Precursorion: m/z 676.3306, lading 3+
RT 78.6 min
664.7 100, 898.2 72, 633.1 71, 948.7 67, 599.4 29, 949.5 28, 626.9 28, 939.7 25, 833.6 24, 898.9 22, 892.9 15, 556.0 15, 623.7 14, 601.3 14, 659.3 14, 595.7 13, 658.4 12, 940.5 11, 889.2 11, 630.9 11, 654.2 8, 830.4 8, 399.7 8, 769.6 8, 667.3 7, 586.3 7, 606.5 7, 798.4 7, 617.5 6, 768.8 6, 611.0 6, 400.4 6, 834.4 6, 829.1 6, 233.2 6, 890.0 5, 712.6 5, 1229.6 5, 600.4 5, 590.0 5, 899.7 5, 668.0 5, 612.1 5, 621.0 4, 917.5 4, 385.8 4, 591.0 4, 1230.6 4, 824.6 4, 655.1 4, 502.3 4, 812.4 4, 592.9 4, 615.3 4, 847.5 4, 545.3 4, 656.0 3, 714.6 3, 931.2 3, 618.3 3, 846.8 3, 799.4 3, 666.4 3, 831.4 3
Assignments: 233.2 = y2, 830.4 = y7, 917.5 = y8, 1229.6 = y11, 798.4 = b7, 399.7 = b7^2+, 556.0 = b10^2+, 599.4 = b11^2+, 712.6 = b13^2+, 768.8 = b14^2+, 833.6 = b15^2+, 898.2 = b16^2+, 948.7 = b17^2+, 586.3 = y5-H2O, 812.4 = y7-H2O, 667.3 = b6-H2O, 939.7 = b17-H2O^2+, 799.4 = b7 isotope, 831.4 = y7 isotope, 1230.6 = y11 isotope
Best match: VGC(+57.02)PRDIPTNSPELEETL
Estimated confidence: probable
Modified residues: carbamidomethylation on C3
Matched intensity: 38%
Bond coverage: 8 of 17
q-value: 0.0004
Species: Homo sapiens
Neutral mass: 2025.970 Da
Peptide ends: one end was not made by the enzyme
Residues whose order the peaks leave open: V1-I7, P8-N10, P12-E13

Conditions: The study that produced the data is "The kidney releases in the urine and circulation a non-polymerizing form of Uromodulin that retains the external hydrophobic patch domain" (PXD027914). Taxonomy: Homo sapiens. Conditions of this sample: method: Orbitrap Fusion Lumos, chymotrypsin digest, CID. The protein sample was treated with chymotrypsin for digestion. Fragmented using CID. MS2 resolution: low (0.5 m/z tolerance).